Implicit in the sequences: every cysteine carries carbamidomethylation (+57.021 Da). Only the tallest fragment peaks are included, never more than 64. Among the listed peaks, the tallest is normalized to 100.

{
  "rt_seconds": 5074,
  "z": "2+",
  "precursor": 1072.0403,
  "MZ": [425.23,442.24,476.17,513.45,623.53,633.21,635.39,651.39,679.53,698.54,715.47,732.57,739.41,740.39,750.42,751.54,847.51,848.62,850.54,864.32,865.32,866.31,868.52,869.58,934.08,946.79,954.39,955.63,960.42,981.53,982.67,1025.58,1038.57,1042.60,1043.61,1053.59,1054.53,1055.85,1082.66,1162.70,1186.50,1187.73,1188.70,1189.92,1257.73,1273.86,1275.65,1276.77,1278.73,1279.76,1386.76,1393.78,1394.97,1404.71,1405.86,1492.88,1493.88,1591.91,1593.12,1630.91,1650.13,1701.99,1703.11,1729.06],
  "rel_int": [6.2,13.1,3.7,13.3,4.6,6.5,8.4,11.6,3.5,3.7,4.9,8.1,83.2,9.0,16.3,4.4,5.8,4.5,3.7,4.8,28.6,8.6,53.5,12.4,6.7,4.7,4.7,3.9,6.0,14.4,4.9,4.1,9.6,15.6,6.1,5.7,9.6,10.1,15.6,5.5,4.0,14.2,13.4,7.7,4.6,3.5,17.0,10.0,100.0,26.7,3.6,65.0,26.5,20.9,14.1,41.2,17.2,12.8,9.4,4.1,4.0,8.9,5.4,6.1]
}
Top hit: FESGMVVDPVTIEPEAPLGR (99%)
Theoretical neutral mass: 2142.0667 Da | Error: -0.3 ppm | Protein's organism: Myxococcus xanthus | Measured neutral mass: 2142.066 Da
Fragment matches: y4+ = 442.24, y5+ = 513.45, y7+ = 739.41, y8+ = 868.52, y9+ = 981.53, y10+ = 1082.66, y12+ = 1278.73, y13+ = 1393.78, y14+ = 1492.88, y15+ = 1591.91, y18++ = 934.08, b6+ = 651.39, b7+ = 750.42, b8+ = 865.32, b11+ = 1162.70, b12+ = 1275.65, b13+ = 1404.71, b15+ = 1630.91, b16+ = 1701.99, y4-NH3+ = 425.23, y8-H2O+ = 850.54, b6-H2O+ = 633.21, b8-H2O+ = 847.51, b12-H2O+ = 1257.73, b13-H2O+ = 1386.76, y7+ M+1 = 740.39, b7+ M+1 = 751.54, b8+ M+1 = 866.31, y8+ M+1 = 869.58, y9+ M+1 = 982.67, b12+ M+1 = 1276.77, y12+ M+1 = 1279.76, y13+ M+1 = 1394.97, b13+ M+1 = 1405.86, y14+ M+1 = 1493.88, b16+ M+1 = 1703.11

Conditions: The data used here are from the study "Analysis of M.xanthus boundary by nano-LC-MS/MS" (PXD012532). Sample: Myxococcus xanthus DK 1622. Sample details: strain: DK1622; material: colony cells from interaction zone; medium: CTT agar (1.5%); pairing: wild type with wild type (non-boundary); genotype: wild type. Digestion was done with trypsin. Acquisition: CID on LTQ Orbitrap Velos. The fragment scans are low resolution (about ±0.5 m/z).